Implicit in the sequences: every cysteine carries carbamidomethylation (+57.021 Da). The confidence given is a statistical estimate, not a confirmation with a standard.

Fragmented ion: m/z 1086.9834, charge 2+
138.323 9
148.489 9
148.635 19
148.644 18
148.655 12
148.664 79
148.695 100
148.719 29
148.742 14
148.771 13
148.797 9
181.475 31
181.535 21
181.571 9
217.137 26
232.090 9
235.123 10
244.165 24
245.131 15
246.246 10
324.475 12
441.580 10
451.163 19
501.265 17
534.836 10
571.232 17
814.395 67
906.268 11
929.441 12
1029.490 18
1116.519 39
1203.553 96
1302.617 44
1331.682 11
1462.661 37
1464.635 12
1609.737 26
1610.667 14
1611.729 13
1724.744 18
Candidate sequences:
1. IMGFDFCVSSTNPSEQEPK, probability 0.99
Molecular formula: C93H141N23O33S2 | Calculated mass: 2171.9504 Da | Precursor error: +0.9 ppm | Bonds covered: 11 of 18 | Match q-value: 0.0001 | Measured neutral mass: 2171.952 Da | Order not shown by the fragments: I1-M2, G3-F4, T11-N12, P13-E15, Q16-E17, P18-K19
Annotated peaks:
* 1203.553 = y11+
* 814.395 = y7+
* 1302.617 = y12+
* 1116.519 = y10+
* 1462.661 = y13+
* 1609.737 = y14+
* 217.137 = a2+
* 244.165 = y2+
* 451.163 = int. MGFD
* 1724.744 = y15+
* 1029.490 = y9+
* 501.265 = y4+
* 571.232 = int. PSEQE
* 245.131 = b2+

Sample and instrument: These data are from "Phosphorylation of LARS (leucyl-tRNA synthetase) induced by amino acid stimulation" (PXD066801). Source organism: Homo sapiens. The study asks which post-translational modifications leucyl-tRNA synthetase (LARS) acquires when cells are stimulated with amino acids, linked to its lysosomal, mTORC1-activating role. FLAG-tagged LARS expressed in HEK293T cells was affinity-purified after 24 h amino acid starvation or after 1 h amino acid restimulation, and the LARS gel band was analysed for phosphorylation. Experimental condition: strain: HEK293T; material: cells; genotype: overexpression of FLAG-tagged LARS; extract: anti-FLAG affinity purification, in-gel digest of LARS band. Proteolysis: trypsin. Data were collected on Orbitrap Eclipse.